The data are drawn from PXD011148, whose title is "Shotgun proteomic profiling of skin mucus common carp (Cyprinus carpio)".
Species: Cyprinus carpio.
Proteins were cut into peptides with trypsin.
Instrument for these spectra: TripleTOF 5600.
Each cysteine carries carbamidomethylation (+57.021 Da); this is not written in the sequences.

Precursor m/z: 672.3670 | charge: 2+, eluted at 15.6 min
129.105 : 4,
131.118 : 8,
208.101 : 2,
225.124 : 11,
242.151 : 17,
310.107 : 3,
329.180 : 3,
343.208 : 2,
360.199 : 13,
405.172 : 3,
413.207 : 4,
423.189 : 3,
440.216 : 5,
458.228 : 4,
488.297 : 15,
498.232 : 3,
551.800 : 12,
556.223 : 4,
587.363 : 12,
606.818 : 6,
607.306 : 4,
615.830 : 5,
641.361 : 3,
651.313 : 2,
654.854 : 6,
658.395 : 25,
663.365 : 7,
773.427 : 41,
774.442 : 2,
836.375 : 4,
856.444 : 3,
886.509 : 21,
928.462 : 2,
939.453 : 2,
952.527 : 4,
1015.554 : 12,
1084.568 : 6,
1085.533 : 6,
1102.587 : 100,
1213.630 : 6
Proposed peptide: LQSEIDAVKGQR
Estimated probability: 99%
Mods: none
Elemental formula: C56H98N18O20
Bonds covered: 9 of 11
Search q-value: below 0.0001
Residues whose order the peaks leave open: G10-R12
Fragment ions: 360.199 is y(3), 488.297 is y(4), 587.363 is y(5), 658.395 is y(6), 773.427 is y(7), 886.509 is y(8), 1015.554 is y(9), 1102.587 is y(10), 551.800 is y(10)++, 615.830 is y(11)++, 242.151 is b(2), 329.180 is b(3), 458.228 is b(4), 856.444 is b(8), 1084.568 is y(10)-H2O, 1213.630 is y(11)-NH3, 606.818 is y(11)-H2O++, 607.306 is y(11)-NH3++, 225.124 is b(2)-NH3, 440.216 is b(4)-H2O, 663.365 is parent-H2O++